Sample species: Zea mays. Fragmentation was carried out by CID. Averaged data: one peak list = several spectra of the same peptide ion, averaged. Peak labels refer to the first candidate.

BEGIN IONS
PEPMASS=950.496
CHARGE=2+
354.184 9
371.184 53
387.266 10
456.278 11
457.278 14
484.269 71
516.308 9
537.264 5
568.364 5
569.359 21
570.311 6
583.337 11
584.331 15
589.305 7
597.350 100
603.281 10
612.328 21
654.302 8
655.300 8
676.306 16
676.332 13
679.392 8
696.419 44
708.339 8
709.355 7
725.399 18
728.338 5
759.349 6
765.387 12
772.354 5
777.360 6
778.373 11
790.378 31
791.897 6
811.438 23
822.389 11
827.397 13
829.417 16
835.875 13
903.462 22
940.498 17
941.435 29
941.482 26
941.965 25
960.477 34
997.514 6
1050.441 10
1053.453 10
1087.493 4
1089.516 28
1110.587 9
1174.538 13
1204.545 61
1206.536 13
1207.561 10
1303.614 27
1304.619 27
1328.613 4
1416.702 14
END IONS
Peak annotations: 597.35 b5+, 484.27 b4+, 1204.55 y10+, 371.18 b3+, 696.42 b6+, 960.48 y8+, 790.38 y6+, 1089.52 y9+, 1304.62 y11+ M+1, 1303.61 y11+, 941.48 parent-H2O++, 941.97 parent-NH3++, 811.44 b7+, 903.46 y7+, 569.36 a5+, 940.50 b8+, 829.42 y14++, 1416.70 y12+, 676.33 y5+, 765.39 y13++, 456.28 a4+, 387.27 y3+, 516.31 y4+, 1110.59 b10+, 679.39 b6-NH3+, 997.51 b9+, 772.35 y6-H2O+
Possible identities: {"LEQLLVDEGINC[Carbamidomethyl]EIVR": 0.99}
Modifications: carbamidomethylation on C12 | Molecular formula: C81H138N22O28S | Matched intensity: 69% | Order not shown by the fragments: L1-E2, I14-R16